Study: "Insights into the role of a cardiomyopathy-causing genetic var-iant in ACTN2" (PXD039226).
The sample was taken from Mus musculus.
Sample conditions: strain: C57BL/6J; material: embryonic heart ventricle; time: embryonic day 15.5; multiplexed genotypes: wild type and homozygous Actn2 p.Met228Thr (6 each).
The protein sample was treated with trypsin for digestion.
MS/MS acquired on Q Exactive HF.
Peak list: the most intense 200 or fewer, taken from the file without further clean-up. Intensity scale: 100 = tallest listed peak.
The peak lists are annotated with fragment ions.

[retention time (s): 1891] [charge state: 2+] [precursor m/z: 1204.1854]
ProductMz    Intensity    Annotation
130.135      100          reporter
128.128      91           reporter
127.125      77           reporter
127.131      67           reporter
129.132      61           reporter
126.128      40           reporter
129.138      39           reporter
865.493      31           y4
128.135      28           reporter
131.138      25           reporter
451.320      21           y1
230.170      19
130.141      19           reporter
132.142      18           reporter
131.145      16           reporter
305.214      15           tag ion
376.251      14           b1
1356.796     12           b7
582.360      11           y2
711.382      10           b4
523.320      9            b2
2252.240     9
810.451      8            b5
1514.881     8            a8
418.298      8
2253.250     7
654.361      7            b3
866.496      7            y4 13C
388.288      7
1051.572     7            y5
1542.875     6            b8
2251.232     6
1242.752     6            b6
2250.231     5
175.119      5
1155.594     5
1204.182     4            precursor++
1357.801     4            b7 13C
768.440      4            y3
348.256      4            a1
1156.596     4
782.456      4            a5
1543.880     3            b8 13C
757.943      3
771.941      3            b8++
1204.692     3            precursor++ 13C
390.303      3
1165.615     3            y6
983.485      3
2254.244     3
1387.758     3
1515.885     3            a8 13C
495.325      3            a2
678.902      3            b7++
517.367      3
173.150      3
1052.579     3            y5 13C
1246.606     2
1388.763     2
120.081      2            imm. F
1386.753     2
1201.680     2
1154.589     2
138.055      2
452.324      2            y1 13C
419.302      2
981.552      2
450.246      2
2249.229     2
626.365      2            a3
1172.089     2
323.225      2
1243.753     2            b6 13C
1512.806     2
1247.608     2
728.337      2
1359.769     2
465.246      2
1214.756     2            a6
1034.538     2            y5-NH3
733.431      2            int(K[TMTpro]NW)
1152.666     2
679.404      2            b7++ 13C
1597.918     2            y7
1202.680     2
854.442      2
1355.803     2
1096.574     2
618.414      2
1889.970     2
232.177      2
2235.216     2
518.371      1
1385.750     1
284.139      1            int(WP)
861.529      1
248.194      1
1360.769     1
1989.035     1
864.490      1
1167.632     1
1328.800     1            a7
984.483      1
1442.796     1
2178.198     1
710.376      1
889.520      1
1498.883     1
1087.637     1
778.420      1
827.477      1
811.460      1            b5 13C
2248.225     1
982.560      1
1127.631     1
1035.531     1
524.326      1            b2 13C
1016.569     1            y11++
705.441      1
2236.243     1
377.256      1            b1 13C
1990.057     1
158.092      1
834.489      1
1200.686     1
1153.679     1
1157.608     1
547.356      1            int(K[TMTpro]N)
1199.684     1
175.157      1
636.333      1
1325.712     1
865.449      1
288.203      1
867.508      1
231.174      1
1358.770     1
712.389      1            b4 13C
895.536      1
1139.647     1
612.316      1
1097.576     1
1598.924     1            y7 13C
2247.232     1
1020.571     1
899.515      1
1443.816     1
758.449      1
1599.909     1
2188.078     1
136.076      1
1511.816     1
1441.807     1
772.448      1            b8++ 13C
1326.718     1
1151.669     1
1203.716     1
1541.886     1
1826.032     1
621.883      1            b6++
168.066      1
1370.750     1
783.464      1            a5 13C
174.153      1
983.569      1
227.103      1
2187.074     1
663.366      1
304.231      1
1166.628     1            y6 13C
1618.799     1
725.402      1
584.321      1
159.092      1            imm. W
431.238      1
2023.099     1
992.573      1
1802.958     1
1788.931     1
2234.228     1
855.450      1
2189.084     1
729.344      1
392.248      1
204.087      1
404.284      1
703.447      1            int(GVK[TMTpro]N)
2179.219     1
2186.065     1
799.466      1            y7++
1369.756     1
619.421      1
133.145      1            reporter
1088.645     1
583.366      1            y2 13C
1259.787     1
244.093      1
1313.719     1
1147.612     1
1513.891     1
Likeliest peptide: [TMTpro]-AFMGVK[TMTpro]NWPWMK[TMTpro] (99%)
Modifications: a TMTpro tag on the N-terminus, a TMTpro tag on K6 and a TMTpro tag on K12; Intensity explained: 78%; Bonds covered: 11 of 11; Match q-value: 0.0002; Neutral mass: 2406.356 Da; Stretches of unproven order: none